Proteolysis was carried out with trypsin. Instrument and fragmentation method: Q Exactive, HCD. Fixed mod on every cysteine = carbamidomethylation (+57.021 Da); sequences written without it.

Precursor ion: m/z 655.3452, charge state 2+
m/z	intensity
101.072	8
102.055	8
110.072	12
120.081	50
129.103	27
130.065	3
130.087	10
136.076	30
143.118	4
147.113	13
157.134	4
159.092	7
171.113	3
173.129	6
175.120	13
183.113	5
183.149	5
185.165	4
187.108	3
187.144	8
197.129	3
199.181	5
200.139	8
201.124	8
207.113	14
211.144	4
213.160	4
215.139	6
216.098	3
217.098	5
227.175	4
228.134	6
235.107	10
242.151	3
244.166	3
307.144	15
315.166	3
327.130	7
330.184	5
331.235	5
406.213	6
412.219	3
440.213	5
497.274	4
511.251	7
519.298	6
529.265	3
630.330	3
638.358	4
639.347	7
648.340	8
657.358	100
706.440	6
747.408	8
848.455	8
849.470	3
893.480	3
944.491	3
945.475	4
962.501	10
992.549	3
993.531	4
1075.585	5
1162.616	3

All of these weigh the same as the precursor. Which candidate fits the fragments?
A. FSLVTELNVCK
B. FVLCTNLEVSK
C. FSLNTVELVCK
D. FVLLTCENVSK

C.

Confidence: very strong
Identified fragments:
147.113  y1
307.144  y2
406.213  y3
519.298  y4
648.340  y5
747.408  y6
848.455  y7
962.501  y8
1075.585  y9
1162.616  y10
235.107  b2
129.103  y1-H2O
130.087  y1-NH3
630.330  y5-H2O
944.491  y8-H2O
945.475  y8-NH3
217.098  b2-H2O
330.184  b3-H2O
207.113  a2
315.166  int SLN
102.055  imm(E)
120.081  imm(F)